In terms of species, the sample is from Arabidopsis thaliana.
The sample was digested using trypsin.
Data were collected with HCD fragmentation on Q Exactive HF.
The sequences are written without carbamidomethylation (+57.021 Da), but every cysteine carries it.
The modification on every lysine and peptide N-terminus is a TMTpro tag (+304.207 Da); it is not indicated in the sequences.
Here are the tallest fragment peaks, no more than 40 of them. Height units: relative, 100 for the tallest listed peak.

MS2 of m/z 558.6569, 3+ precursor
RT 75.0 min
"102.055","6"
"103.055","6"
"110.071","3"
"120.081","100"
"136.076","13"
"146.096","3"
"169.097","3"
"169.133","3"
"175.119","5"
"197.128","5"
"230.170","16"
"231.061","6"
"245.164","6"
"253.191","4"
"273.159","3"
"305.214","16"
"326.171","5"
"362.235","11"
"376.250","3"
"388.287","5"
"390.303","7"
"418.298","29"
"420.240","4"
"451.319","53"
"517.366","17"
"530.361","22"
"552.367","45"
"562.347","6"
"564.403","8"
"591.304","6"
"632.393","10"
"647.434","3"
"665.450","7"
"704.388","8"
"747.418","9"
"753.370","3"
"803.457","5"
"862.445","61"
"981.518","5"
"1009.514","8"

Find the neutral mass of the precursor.
Using (m/z − 1.00728) × 3, the mass is 1672.949 Da.

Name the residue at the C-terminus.
Lysine, written K.

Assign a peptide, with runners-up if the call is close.
LVDDDFLTK, probability 0.99

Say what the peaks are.
* 120.08 = imm F
* 231.06 = DD internal
* 305.21 = cleaved tag
* 390.30 = a1
* 418.30 = b1
* 451.32 = y1
* 517.37 = b2
* 552.37 = y2
* 632.39 = b3
* 647.43 = y3-H2O
* 665.45 = y3
* 747.42 = b4
* 862.45 = b5
* 981.52 = a6
* 1009.51 = b6

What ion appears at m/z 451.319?
It is y1 at m/z 451.319: the last residue (K), charge 1+.

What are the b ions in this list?
b1, b2, b3, b4, b5 and b6.